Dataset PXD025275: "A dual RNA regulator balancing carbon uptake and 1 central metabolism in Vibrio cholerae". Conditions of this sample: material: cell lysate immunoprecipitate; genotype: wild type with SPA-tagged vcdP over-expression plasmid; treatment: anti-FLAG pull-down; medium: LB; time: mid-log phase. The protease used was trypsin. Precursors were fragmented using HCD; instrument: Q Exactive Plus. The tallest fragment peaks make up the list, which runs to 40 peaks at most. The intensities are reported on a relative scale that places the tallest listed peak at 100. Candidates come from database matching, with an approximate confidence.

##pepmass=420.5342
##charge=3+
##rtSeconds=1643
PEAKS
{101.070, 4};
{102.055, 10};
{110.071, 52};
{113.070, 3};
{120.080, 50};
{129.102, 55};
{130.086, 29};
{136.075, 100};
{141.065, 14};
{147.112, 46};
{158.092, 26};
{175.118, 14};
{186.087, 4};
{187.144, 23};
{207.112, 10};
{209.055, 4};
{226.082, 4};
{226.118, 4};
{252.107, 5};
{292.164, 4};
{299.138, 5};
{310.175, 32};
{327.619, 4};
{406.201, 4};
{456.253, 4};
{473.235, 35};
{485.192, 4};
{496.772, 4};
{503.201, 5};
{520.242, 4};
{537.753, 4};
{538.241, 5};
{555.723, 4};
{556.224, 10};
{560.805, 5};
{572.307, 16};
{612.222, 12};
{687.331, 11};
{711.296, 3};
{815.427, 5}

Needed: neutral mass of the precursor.
1258.581 Da. Working: subtract the proton mass 1.00728 from the m/z, then multiply by 3.

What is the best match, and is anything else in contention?
NAGSDKDVYYK, 99%

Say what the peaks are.
129.102  y1-H2O
130.086  y1-NH3
136.075  imm(Y)
147.112  y1
158.092  a2
186.087  b2
226.082  b3-NH3
292.164  y2-H2O
310.175  y2
473.235  y3
537.753  y9^2+
572.307  y4
687.331  y5
815.427  y6

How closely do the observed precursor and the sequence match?
The expected m/z is 420.5349, making the error -1.8 ppm.

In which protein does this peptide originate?
Penicillin-binding protein activator LpoB (VC_1894, Q9KQV4), residues 154 to 164.

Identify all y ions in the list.
y1, y2, y3, y4, y5, y6 and y9.